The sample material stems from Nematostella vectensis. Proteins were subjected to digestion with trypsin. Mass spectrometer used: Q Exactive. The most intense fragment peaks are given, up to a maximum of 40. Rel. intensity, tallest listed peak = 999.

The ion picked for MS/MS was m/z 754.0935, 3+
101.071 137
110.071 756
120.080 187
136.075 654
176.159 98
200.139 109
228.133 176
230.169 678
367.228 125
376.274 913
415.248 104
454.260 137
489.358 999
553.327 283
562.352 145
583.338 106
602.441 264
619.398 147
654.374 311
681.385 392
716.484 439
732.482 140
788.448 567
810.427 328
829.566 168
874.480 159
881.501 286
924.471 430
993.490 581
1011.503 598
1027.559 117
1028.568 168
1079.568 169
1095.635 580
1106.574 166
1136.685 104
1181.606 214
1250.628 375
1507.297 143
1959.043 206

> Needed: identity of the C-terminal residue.
K, lysine.

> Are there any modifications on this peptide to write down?
Yes, the peptide carries a TMT 6/10/11-plex tag on the N-terminus and a TMT 6/10/11-plex tag on K16.

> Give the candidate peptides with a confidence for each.
(+229.16)-ANPAAVQFHPPLPEWK(+229.16)
Conf.: very high
Lower-ranked matches: none

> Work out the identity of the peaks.
| m/z | ion |
|---|---|
| 376.27 | y1 |
| 562.35 | y2 |
| 788.45 | y4 |
| 1095.64 | y7 |
| 415.25 | b2 |
| 583.34 | b4 |
| 654.37 | b5 |
| 881.50 | b7 |
| 1028.57 | b8 |
| 681.39 | y9-H2O(2+) |
| 101.07 | imm Q |
| 110.07 | imm H |
| 120.08 | imm F |
| 230.17 | cleaved tag |